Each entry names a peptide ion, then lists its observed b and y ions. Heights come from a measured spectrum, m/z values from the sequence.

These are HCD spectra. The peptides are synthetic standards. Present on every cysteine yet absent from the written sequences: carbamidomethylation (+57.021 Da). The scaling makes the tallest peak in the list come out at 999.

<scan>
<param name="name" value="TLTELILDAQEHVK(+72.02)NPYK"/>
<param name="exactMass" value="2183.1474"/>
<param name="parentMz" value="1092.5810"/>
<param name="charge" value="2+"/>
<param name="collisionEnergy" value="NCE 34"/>
<mzs>147.113 215.139 310.176 316.187 407.229 445.229 521.272 558.313 721.388 957.515 1086.558 1285.654 1400.680 1513.765</mzs>
<intensities>294 999 184 185 856 697 156 613 548 401 504 278 427 361</intensities>
<label>"y1" "b2" "y2" "b3" "y3" "b4" "y4" "b5" "y5" "y7" "y8" "y10" "y11" "y12"</label>
</scan>

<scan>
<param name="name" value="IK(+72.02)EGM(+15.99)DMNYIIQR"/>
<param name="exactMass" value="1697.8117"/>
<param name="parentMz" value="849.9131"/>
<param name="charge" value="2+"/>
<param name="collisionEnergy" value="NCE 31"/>
<mzs>175.119 303.178 314.207 416.262 443.250 447.191 500.271 529.346 600.281 647.307 692.409 693.313 762.334 793.371 893.374 937.492 1052.519 1170.481 1199.555 1256.576 1385.619 1585.735</mzs>
<intensities>870 305 999 433 325 19 146 171 44 32 191 18 120 444 29 392 249 35 209 423 696 41</intensities>
<label>"y1" "y2" "b2" "y3" "b3" "b7^2" "b4" "y4" "y9^2" "b5" "y5" "y11^2" "b6" "y12^2" "b7" "y7" "y8" "b9" "y9" "y10" "y11" "y12"</label>
</scan>

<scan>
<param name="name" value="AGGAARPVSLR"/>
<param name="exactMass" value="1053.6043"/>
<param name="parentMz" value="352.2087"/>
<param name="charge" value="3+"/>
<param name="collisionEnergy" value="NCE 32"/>
<mzs>129.066 175.119 186.087 288.203 364.232 375.235 399.751 435.269 463.780 492.291 571.356</mzs>
<intensities>220 710 57 27 26 39 137 122 689 999 67</intensities>
<label>"b2" "y1" "b3" "y2" "y6^2" "y3" "y7^2" "y8^2" "y9^2" "y10^2" "y5"</label>
</scan>

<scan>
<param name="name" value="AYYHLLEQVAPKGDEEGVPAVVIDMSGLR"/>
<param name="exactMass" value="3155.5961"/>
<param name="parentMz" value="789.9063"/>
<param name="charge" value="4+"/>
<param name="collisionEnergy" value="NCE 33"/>
<mzs>175.119 235.108 288.203 345.224 432.257 509.753 535.230 559.287 563.297 579.321 615.300 648.314 678.324 761.398 786.409 791.408 793.404 857.925 890.476 922.447 936.480 950.957 989.545 1000.492 1018.499 1060.582 1084.537 1117.568 1157.635 1188.605</mzs>
<intensities>196 51 65 115 160 39 214 26 510 352 43 310 800 247 234 992 164 78 999 48 34 309 505 275 341 244 99 518 651 788</intensities>
<label>"y1" "b2" "y2" "y3" "y4" "b8^2" "b4" "b9^2" "y5" "y11^2" "b16^3" "b5" "y6" "b6" "y15^2" "y7" "b14^2" "b15^2" "y8" "b16^2" "y18^2" "b17^2" "y9" "b18^2" "b8" "y10" "b20^2" "b9" "y11" "b10"</label>
</scan>

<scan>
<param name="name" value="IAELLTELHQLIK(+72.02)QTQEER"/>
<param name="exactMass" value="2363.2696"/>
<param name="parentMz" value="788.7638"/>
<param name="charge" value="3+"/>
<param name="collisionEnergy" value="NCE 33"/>
<mzs>175.119 185.128 304.162 314.171 427.255 662.310 741.389 790.369 797.931 862.452 912.976 969.518 990.485 1026.060 1103.569 1126.100 1216.653 1261.715 1344.712 1374.799 1481.771</mzs>
<intensities>999 775 219 723 175 389 435 435 164 154 376 420 951 277 401 204 394 242 605 180 281</intensities>
<label>"y1" "b2" "y2" "b3" "b4" "y5" "y11^2" "y6" "y12^2" "y13^2" "y14^2" "y15^2" "y7" "y16^2" "y8" "y18^2" "y9" "b11" "y10" "b12" "y11"</label>
</scan>

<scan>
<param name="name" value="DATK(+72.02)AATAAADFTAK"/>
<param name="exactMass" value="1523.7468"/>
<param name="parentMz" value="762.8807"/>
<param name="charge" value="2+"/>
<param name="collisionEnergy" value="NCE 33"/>
<mzs>147.113 187.071 218.150 288.119 319.198 466.266 488.235 519.267 559.272 581.293 630.309 652.330 705.367 723.367 794.404 873.431 895.452 966.489 1037.526 1237.642</mzs>
<intensities>177 241 156 81 182 257 84 31 122 127 38 163 28 999 556 31 311 450 410 51</intensities>
<label>"y1" "b2" "y2" "b3" "y3" "y4" "b4" "y11^2" "b5" "y5" "b6" "y6" "y14^2" "y7" "y8" "b9" "y9" "y10" "y11" "y12"</label>
</scan>

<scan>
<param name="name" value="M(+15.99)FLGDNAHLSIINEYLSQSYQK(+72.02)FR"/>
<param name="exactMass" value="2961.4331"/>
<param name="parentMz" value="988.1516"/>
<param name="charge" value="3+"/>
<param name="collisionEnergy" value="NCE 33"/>
<mzs>175.119 295.111 322.187 408.195 451.695 465.217 508.237 522.303 551.753 558.278 580.244 650.362 664.837 694.286 721.858 765.324 786.380 813.425 867.911 900.457 902.383 1015.467 1028.516 1102.499 1115.548 1215.583 1228.632 1278.130 1328.667 1334.672 1391.695 1394.668 1442.710 1520.738 1571.752 1634.781 1734.816 1747.865 1947.981</mzs>
<intensities>191 282 196 300 14 20 13 184 74 12 14 196 21 9 72 31 141 310 18 622 51 76 279 96 999 132 420 10 124 18 173 20 34 63 65 97 20 33 20</intensities>
<label>"y1" "b2" "y2" "b3" "b8^2" "b4" "b9^2" "y3" "b10^2" "y8^2" "b5" "y4" "b12^2" "b6" "b13^2" "b7" "b14^2" "y5" "b15^2" "y6" "b8" "b9" "y7" "b10" "y8" "b11" "y9" "y21^2" "b12" "y22^2" "y10" "b23^2" "b13" "y11" "b14" "y12" "b15" "y13" "y15"</label>
</scan>

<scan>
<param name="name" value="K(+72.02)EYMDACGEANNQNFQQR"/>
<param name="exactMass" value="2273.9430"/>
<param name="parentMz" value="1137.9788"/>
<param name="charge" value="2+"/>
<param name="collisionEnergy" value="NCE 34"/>
<mzs>175.119 303.178 330.166 431.236 493.229 578.305 692.347 1048.492 1119.529 1305.593</mzs>
<intensities>999 266 582 192 668 167 162 270 258 354</intensities>
<label>"y1" "y2" "b2" "y3" "b3" "y4" "y5" "y8" "y9" "y11"</label>
</scan>

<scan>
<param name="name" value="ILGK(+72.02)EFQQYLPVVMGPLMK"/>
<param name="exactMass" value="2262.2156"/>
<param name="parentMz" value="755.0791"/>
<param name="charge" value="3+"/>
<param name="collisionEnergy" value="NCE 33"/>
<mzs>147.113 227.175 278.153 284.197 380.716 444.745 484.313 486.274 488.290 508.774 545.312 613.356 676.352 760.424 775.420 874.489 888.474 888.483 971.542 1016.541 1084.626 1179.604 1247.689 1292.688</mzs>
<intensities>55 89 76 22 30 63 52 132 146 37 286 144 228 84 295 115 111 111 999 315 55 151 43 26</intensities>
<label>"y1" "b2" "y2" "b3" "b6^2" "b7^2" "b4" "y9^2" "y4" "b8^2" "y5" "b5" "y6" "b6" "y7" "y8" "b15^2" "b7" "y9" "b8" "y10" "b9" "y11" "b10"</label>
</scan>

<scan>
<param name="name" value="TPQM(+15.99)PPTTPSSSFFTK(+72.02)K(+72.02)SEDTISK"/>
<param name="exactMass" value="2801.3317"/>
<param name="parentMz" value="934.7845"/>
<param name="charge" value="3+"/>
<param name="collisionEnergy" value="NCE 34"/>
<mzs>147.113 234.145 347.229 448.277 474.202 563.304 779.378 870.403 979.494 1179.610 1280.658 1427.726</mzs>
<intensities>794 504 219 297 415 212 999 725 818 299 463 215</intensities>
<label>"y1" "y2" "y3" "y4" "b4" "y5" "y7" "b8" "y8" "y9" "y10" "y11"</label>
</scan>

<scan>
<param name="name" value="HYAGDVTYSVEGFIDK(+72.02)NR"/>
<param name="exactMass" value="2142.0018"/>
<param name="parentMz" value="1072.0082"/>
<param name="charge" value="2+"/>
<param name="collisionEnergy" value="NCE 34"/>
<mzs>175.119 289.162 301.130 372.167 489.278 544.215 604.305 643.283 717.389 744.331 921.479 1050.521 1149.590 1236.622 1399.685 1500.733 1599.801 1771.850 1842.887</mzs>
<intensities>365 55 999 127 601 272 93 138 64 75 320 280 134 387 220 304 180 121 320</intensities>
<label>"y1" "y2" "b2" "b3" "y3" "b5" "y4" "b6" "y5" "b7" "y7" "y8" "y9" "y10" "y11" "y12" "y13" "y15" "y16"</label>
</scan>